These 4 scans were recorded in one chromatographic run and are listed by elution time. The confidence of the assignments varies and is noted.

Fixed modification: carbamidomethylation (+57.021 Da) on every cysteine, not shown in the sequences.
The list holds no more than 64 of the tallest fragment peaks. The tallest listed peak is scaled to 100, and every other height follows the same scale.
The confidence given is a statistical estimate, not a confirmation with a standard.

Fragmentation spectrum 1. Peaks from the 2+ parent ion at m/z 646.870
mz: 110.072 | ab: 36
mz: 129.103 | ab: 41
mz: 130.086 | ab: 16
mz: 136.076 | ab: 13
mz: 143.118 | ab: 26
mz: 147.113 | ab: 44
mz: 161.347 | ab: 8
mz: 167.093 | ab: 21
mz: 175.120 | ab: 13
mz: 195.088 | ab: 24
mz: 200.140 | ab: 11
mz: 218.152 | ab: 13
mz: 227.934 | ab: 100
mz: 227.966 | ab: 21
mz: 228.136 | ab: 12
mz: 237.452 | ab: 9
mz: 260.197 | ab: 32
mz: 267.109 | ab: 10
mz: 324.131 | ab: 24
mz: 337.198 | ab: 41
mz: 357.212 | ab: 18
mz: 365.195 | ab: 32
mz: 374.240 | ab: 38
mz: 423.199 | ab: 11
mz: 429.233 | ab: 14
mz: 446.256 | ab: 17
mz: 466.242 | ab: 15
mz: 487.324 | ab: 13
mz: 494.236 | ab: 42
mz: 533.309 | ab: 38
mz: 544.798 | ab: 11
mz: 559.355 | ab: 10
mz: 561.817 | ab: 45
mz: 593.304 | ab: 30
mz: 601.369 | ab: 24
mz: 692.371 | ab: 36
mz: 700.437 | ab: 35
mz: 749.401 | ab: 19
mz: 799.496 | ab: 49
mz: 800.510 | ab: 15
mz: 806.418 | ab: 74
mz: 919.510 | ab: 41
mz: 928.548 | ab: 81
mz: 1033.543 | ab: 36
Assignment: GIGHEVVNINLK
Estimated confidence: near certain, 99%
Modifications: none | Chemical formula: C57H97N17O17 | Calculated mass: 1291.7248 Da | Protein match: Glutathione S-transferase omega (Gsto1, G5C8J3) | Order not shown by the fragments: G1-I2
Ion assignments:
mz: 110.072 | ab: 36 | assignment: immonium H
mz: 129.103 | ab: 41 | assignment: y1-H2O
mz: 130.086 | ab: 16 | assignment: y1-NH3
mz: 136.076 | ab: 13 | assignment: unassigned
mz: 143.118 | ab: 26 | assignment: a2
mz: 147.113 | ab: 44 | assignment: y1
mz: 161.347 | ab: 8 | assignment: unassigned
mz: 167.093 | ab: 21 | assignment: int. GH-CO
mz: 175.120 | ab: 13 | assignment: unassigned
mz: 195.088 | ab: 24 | assignment: int. GH
mz: 200.140 | ab: 11 | assignment: a3
mz: 218.152 | ab: 13 | assignment: unassigned
mz: 227.934 | ab: 100 | assignment: unassigned
mz: 227.966 | ab: 21 | assignment: unassigned
mz: 228.136 | ab: 12 | assignment: b3
mz: 237.452 | ab: 9 | assignment: unassigned
mz: 260.197 | ab: 32 | assignment: y2
mz: 267.109 | ab: 10 | assignment: int. HE
mz: 324.131 | ab: 24 | assignment: int. GHE
mz: 337.198 | ab: 41 | assignment: a4
mz: 357.212 | ab: 18 | assignment: y3-NH3
mz: 365.195 | ab: 32 | assignment: b4
mz: 374.240 | ab: 38 | assignment: y3
mz: 423.199 | ab: 11 | assignment: int. GHEV
mz: 429.233 | ab: 14 | assignment: unassigned
mz: 446.256 | ab: 17 | assignment: unassigned
mz: 466.242 | ab: 15 | assignment: a5
mz: 487.324 | ab: 13 | assignment: y4
mz: 494.236 | ab: 42 | assignment: b5
mz: 533.309 | ab: 38 | assignment: y9²⁺
mz: 544.798 | ab: 11 | assignment: unassigned
mz: 559.355 | ab: 10 | assignment: unassigned
mz: 561.817 | ab: 45 | assignment: y10²⁺
mz: 593.304 | ab: 30 | assignment: b6
mz: 601.369 | ab: 24 | assignment: y5
mz: 692.371 | ab: 36 | assignment: b7
mz: 700.437 | ab: 35 | assignment: y6
mz: 749.401 | ab: 19 | assignment: unassigned
mz: 799.496 | ab: 49 | assignment: y7
mz: 800.510 | ab: 15 | assignment: unassigned
mz: 806.418 | ab: 74 | assignment: b8
mz: 919.510 | ab: 41 | assignment: b9
mz: 928.548 | ab: 81 | assignment: y8
mz: 1033.543 | ab: 36 | assignment: b10

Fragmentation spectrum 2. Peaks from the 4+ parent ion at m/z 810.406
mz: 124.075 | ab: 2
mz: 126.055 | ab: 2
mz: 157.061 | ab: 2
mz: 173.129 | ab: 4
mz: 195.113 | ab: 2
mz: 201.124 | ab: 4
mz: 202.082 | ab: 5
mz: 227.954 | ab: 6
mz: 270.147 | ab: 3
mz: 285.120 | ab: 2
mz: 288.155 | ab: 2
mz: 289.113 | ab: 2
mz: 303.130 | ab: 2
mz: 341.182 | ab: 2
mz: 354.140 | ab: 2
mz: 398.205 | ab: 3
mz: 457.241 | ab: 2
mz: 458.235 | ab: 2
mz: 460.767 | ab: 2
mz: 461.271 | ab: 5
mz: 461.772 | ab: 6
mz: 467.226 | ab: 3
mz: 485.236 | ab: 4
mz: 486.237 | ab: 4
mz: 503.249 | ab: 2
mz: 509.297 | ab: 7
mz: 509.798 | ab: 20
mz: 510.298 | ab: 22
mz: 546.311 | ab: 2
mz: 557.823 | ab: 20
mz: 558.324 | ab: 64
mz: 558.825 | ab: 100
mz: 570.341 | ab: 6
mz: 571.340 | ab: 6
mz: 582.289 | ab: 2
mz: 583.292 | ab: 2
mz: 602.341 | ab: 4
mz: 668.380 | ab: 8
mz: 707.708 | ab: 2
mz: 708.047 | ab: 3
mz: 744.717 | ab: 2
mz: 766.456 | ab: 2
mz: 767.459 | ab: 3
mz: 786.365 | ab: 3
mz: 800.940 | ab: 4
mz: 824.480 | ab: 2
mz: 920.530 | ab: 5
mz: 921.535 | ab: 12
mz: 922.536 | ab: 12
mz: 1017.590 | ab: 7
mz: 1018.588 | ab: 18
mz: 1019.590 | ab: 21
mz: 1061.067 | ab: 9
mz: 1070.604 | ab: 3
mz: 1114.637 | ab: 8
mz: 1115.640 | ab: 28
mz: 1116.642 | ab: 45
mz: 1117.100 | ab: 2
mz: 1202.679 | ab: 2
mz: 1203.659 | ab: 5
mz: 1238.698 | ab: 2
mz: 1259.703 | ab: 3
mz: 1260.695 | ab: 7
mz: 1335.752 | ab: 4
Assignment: SNSSSLEEGVQPSEQKSEPPAPDKVLLEEK
Estimated confidence: toss-up, 60%
Also possible: anything else - toss-up, 40%
Ion assignments:
mz: 124.075 | ab: 2 | assignment: unassigned
mz: 126.055 | ab: 2 | assignment: unassigned
mz: 157.061 | ab: 2 | assignment: unassigned
mz: 173.129 | ab: 4 | assignment: unassigned
mz: 195.113 | ab: 2 | assignment: unassigned
mz: 201.124 | ab: 4 | assignment: unassigned
mz: 202.082 | ab: 5 | assignment: b2
mz: 227.954 | ab: 6 | assignment: unassigned
mz: 270.147 | ab: 3 | assignment: unassigned
mz: 285.120 | ab: 2 | assignment: unassigned
mz: 288.155 | ab: 2 | assignment: unassigned
mz: 289.113 | ab: 2 | assignment: b3
mz: 303.130 | ab: 2 | assignment: unassigned
mz: 341.182 | ab: 2 | assignment: unassigned
mz: 354.140 | ab: 2 | assignment: unassigned
mz: 398.205 | ab: 3 | assignment: unassigned
mz: 457.241 | ab: 2 | assignment: unassigned
mz: 458.235 | ab: 2 | assignment: unassigned
mz: 460.767 | ab: 2 | assignment: unassigned
mz: 461.271 | ab: 5 | assignment: unassigned
mz: 461.772 | ab: 6 | assignment: unassigned
mz: 467.226 | ab: 3 | assignment: unassigned
mz: 485.236 | ab: 4 | assignment: unassigned
mz: 486.237 | ab: 4 | assignment: unassigned
mz: 503.249 | ab: 2 | assignment: unassigned
mz: 509.297 | ab: 7 | assignment: unassigned
mz: 509.798 | ab: 20 | assignment: unassigned
mz: 510.298 | ab: 22 | assignment: unassigned
mz: 546.311 | ab: 2 | assignment: unassigned
mz: 557.823 | ab: 20 | assignment: unassigned
mz: 558.324 | ab: 64 | assignment: unassigned
mz: 558.825 | ab: 100 | assignment: unassigned
mz: 570.341 | ab: 6 | assignment: unassigned
mz: 571.340 | ab: 6 | assignment: unassigned
mz: 582.289 | ab: 2 | assignment: unassigned
mz: 583.292 | ab: 2 | assignment: unassigned
mz: 602.341 | ab: 4 | assignment: unassigned
mz: 668.380 | ab: 8 | assignment: y12²⁺
mz: 707.708 | ab: 2 | assignment: y19³⁺
mz: 708.047 | ab: 3 | assignment: y19³⁺ iso1
mz: 744.717 | ab: 2 | assignment: unassigned
mz: 766.456 | ab: 2 | assignment: unassigned
mz: 767.459 | ab: 3 | assignment: unassigned
mz: 786.365 | ab: 3 | assignment: unassigned
mz: 800.940 | ab: 4 | assignment: unassigned
mz: 824.480 | ab: 2 | assignment: unassigned
mz: 920.530 | ab: 5 | assignment: unassigned
mz: 921.535 | ab: 12 | assignment: unassigned
mz: 922.536 | ab: 12 | assignment: unassigned
mz: 1017.590 | ab: 7 | assignment: unassigned
mz: 1018.588 | ab: 18 | assignment: unassigned
mz: 1019.590 | ab: 21 | assignment: unassigned
mz: 1061.067 | ab: 9 | assignment: y19²⁺
mz: 1070.604 | ab: 3 | assignment: y9
mz: 1114.637 | ab: 8 | assignment: unassigned
mz: 1115.640 | ab: 28 | assignment: unassigned
mz: 1116.642 | ab: 45 | assignment: unassigned
mz: 1117.100 | ab: 2 | assignment: unassigned
mz: 1202.679 | ab: 2 | assignment: unassigned
mz: 1203.659 | ab: 5 | assignment: unassigned
mz: 1238.698 | ab: 2 | assignment: y11
mz: 1259.703 | ab: 3 | assignment: unassigned
mz: 1260.695 | ab: 7 | assignment: unassigned
mz: 1335.752 | ab: 4 | assignment: y12
Further peaks fit a co-eluting peptide: SLSAGSPPPGPVPAGGLR/2 at m/z 808.94, with b2 201.124, b3 288.155, b6 503.249, y8 766.456, y10 920.530, y11 1017.590, y12 1114.637

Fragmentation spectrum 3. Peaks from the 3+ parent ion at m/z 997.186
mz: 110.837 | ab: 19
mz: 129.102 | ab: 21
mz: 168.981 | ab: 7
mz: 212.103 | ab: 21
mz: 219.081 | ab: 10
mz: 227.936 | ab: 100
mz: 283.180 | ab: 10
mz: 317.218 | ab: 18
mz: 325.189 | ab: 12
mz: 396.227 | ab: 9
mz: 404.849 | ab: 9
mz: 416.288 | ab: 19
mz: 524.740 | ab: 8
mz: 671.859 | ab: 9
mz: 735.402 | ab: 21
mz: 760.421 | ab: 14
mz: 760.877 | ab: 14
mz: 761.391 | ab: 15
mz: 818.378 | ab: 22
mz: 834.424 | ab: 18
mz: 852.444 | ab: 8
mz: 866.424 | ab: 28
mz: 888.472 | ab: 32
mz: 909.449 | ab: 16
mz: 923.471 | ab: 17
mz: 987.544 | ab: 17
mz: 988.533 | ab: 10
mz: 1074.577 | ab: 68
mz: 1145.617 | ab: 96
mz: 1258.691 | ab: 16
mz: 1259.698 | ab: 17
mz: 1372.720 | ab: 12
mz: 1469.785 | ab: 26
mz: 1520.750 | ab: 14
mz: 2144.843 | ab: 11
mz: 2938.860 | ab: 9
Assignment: AM(+15.99)KEENVKTVLM(+15.99)NPNIASVQTNEVGLK
Estimated confidence: very likely, 90%
Modifications: oxidation on M2 and oxidation on M12 | Chemical formula: C126H217N35O44S2 | Calculated mass: 2988.5260 Da | Order not shown by the fragments: A1-M2, K3-V7, K8-N13, T21-E23, G25-K27
Ion assignments:
mz: 110.837 | ab: 19 | assignment: unassigned
mz: 129.102 | ab: 21 | assignment: y1-H2O
mz: 168.981 | ab: 7 | assignment: unassigned
mz: 212.103 | ab: 21 | assignment: int. NP
mz: 219.081 | ab: 10 | assignment: b2
mz: 227.936 | ab: 100 | assignment: unassigned
mz: 283.180 | ab: 10 | assignment: unassigned
mz: 317.218 | ab: 18 | assignment: y3
mz: 325.189 | ab: 12 | assignment: int. PNI
mz: 396.227 | ab: 9 | assignment: int. PNIA
mz: 404.849 | ab: 9 | assignment: unassigned
mz: 416.288 | ab: 19 | assignment: y4
mz: 524.740 | ab: 8 | assignment: unassigned
mz: 671.859 | ab: 9 | assignment: unassigned
mz: 735.402 | ab: 21 | assignment: y14²⁺
mz: 760.421 | ab: 14 | assignment: y7
mz: 760.877 | ab: 14 | assignment: b13²⁺
mz: 761.391 | ab: 15 | assignment: unassigned
mz: 818.378 | ab: 22 | assignment: b7
mz: 834.424 | ab: 18 | assignment: unassigned
mz: 852.444 | ab: 8 | assignment: unassigned
mz: 866.424 | ab: 28 | assignment: b15²⁺
mz: 888.472 | ab: 32 | assignment: y8
mz: 909.449 | ab: 16 | assignment: unassigned
mz: 923.471 | ab: 17 | assignment: unassigned
mz: 987.544 | ab: 17 | assignment: y9
mz: 988.533 | ab: 10 | assignment: unassigned
mz: 1074.577 | ab: 68 | assignment: y10
mz: 1145.617 | ab: 96 | assignment: y11
mz: 1258.691 | ab: 16 | assignment: y12
mz: 1259.698 | ab: 17 | assignment: y12 iso1
mz: 1372.720 | ab: 12 | assignment: y13
mz: 1469.785 | ab: 26 | assignment: y14
mz: 1520.750 | ab: 14 | assignment: b13
mz: 2144.843 | ab: 11 | assignment: unassigned
mz: 2938.860 | ab: 9 | assignment: unassigned

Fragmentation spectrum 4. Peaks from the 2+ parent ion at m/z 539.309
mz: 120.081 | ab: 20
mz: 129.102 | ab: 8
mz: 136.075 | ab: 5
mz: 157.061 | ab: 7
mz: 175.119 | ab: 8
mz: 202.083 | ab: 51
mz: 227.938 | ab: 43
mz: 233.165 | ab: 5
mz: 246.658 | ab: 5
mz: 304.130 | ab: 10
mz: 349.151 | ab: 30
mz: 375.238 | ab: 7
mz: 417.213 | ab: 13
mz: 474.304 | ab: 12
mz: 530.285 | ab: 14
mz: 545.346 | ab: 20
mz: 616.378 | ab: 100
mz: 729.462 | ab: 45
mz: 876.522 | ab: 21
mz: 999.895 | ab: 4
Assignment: SNFIAAVSIR
Estimated confidence: near certain, 99%
Modifications: none | Chemical formula: C48H80N14O14 | Calculated mass: 1076.5978 Da | Protein match: Ribokinase (RBKS, G5C2Z1) | Order not shown by the fragments: S1-N2, S8-I9
Ion assignments:
mz: 120.081 | ab: 20 | assignment: immonium F
mz: 129.102 | ab: 8 | assignment: unassigned
mz: 136.075 | ab: 5 | assignment: unassigned
mz: 157.061 | ab: 7 | assignment: unassigned
mz: 175.119 | ab: 8 | assignment: y1
mz: 202.083 | ab: 51 | assignment: b2
mz: 227.938 | ab: 43 | assignment: unassigned
mz: 233.165 | ab: 5 | assignment: unassigned
mz: 246.658 | ab: 5 | assignment: unassigned
mz: 304.130 | ab: 10 | assignment: unassigned
mz: 349.151 | ab: 30 | assignment: b3
mz: 375.238 | ab: 7 | assignment: y3
mz: 417.213 | ab: 13 | assignment: unassigned
mz: 474.304 | ab: 12 | assignment: y4
mz: 530.285 | ab: 14 | assignment: unassigned
mz: 545.346 | ab: 20 | assignment: y5
mz: 616.378 | ab: 100 | assignment: y6
mz: 729.462 | ab: 45 | assignment: y7
mz: 876.522 | ab: 21 | assignment: unassigned
mz: 999.895 | ab: 4 | assignment: unassigned

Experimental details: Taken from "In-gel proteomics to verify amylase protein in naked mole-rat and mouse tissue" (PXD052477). Species listed for the study: Mus musculus and Heterocephalus glaber. Recorded for this sample: extract: in-gel tryptic digest. Protease for the digest: trypsin. Fragmentation: HCD; instrument: Orbitrap Exploris 480.